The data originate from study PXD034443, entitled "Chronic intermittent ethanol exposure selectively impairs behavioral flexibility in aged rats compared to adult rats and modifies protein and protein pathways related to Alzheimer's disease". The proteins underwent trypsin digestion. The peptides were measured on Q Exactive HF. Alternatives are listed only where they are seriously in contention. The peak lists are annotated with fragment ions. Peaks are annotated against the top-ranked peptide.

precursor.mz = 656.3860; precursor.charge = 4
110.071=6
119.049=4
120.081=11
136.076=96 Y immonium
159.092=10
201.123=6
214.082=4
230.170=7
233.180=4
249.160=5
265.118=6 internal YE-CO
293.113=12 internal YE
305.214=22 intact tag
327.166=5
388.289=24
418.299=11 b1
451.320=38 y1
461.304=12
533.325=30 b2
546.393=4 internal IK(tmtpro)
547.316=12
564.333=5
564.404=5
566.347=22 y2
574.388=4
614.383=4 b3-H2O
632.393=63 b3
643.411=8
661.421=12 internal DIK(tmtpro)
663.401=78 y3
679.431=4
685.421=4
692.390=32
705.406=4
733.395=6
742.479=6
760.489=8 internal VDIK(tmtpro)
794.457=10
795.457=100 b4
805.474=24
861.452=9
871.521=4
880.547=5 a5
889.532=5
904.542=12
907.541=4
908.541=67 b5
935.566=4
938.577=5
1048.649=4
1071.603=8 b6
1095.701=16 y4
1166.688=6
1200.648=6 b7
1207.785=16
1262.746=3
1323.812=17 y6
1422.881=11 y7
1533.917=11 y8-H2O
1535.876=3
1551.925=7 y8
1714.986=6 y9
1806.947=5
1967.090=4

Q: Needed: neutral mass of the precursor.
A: Subtract 1.00728 from the m/z and multiply the result by 4: 2621.515 Da.

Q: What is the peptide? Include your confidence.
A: (tmtpro)-IDVYLYEVDIK(tmtpro)PDK(tmtpro), probability 0.99

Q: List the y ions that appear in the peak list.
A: y1, y2, y3, y4, y6, y7, y8 and y9.

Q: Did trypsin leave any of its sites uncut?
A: There are none.